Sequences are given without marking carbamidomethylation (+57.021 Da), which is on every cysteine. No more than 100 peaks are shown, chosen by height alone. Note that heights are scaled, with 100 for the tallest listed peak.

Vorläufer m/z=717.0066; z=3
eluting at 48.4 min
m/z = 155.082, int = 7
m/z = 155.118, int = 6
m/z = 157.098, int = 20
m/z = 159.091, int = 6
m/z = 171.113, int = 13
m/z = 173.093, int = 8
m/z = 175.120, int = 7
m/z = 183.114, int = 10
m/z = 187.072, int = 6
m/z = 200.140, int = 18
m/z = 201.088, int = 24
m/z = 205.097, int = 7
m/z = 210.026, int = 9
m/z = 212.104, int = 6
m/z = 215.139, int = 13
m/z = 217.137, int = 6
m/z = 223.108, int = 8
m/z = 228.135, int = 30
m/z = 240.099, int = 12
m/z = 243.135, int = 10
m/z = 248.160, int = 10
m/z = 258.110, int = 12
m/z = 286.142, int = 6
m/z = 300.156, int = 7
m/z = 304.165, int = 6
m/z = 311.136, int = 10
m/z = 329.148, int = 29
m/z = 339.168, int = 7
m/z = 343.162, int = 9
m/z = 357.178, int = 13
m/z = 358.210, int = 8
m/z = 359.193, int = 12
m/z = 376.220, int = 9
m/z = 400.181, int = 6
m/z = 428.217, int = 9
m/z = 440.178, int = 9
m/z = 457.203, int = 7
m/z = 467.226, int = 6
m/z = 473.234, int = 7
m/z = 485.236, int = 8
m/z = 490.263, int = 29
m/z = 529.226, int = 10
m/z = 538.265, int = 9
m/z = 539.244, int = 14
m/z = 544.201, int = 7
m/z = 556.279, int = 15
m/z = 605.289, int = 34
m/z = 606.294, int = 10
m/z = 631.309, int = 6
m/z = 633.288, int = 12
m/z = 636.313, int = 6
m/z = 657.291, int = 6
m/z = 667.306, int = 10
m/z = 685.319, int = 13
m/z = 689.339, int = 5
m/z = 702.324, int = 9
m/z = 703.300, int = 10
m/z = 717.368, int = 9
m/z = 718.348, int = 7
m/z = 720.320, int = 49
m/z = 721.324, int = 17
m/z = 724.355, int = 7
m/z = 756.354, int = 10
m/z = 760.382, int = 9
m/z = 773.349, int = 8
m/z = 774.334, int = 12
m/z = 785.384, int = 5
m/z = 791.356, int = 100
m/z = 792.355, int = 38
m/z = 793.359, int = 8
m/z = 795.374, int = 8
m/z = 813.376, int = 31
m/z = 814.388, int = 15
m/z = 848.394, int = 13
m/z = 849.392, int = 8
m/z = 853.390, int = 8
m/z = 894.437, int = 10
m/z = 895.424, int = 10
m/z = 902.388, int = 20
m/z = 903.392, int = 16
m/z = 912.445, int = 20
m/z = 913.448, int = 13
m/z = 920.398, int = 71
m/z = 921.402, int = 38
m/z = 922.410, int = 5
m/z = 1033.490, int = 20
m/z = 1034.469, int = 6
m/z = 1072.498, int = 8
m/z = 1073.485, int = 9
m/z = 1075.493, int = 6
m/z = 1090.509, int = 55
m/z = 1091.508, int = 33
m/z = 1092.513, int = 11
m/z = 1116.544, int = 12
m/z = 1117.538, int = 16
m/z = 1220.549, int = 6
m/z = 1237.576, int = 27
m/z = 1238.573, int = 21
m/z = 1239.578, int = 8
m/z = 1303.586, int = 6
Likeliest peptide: GVAEQAEQVFGLEADDNQTK
Probability correct: 99%
PTMs: none; Precursor error: +0.4 ppm; Share of listed intensity explained: 81%; Bonds covered: 17 of 19; Order taken from the database: G1-V2, T19-K20
Ions assigned: 157.098 = b2, 171.113 = internal-VA, 173.093 = internal-AE-CO, 187.072 = internal-AD, 200.140 = a3, 201.088 = internal-AE, 205.097 = internal-FG, 215.139 = internal-LE-CO, 228.135 = b3, 240.099 = internal-EQ-H2O, 243.135 = internal-LE, 248.160 = y2, 258.110 = internal-EQ, 300.156 = internal-VAE, 304.165 = internal-VFG, 311.136 = internal-AEQ-H2O, 329.148 = internal-AEQ, 339.168 = b4-H2O, 357.178 = b4, 358.210 = y3-H2O, 359.193 = y3-NH3, 376.220 = y3, 428.217 = internal-VAEQ, 457.203 = internal-QAEQ, 467.226 = b5-H2O, 473.234 = y4-NH3, 485.236 = b5, 490.263 = y4, 538.265 = b6-H2O, 539.244 = b6-NH3, 556.279 = b6, 605.289 = y5, 606.294 = y5 isotope, 667.306 = b7-H2O, 685.319 = b7, 720.320 = y6, 721.324 = y6 isotope, 773.349 = y7-H2O, 774.334 = y7-NH3, 785.384 = a8, 791.356 = y7, 792.355 = y7 isotope, 793.359 = y7 2nd isotope, 795.374 = b8-H2O, 813.376 = b8, 894.437 = b9-H2O, 895.424 = b9-NH3, 902.388 = y8-H2O, 903.392 = y8-H2O isotope, 912.445 = b9, 913.448 = b9 isotope, 920.398 = y8, 921.402 = y8 isotope, 922.410 = y8 2nd isotope, 1033.490 = y9, 1072.498 = y10-H2O, 1073.485 = y10-NH3, 1090.509 = y10, 1091.508 = y10 isotope, 1092.513 = y10 2nd isotope, 1116.544 = b11, 1117.538 = b11 isotope, 1220.549 = y11-NH3, 1237.576 = y11, 1238.573 = y11 isotope, 1239.578 = y11 2nd isotope

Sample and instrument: Organism: Fusarium graminearum. The sample: extract: stress granule-enriched fraction. The proteins were cleaved with trypsin. Mass spectrometer: Q Exactive.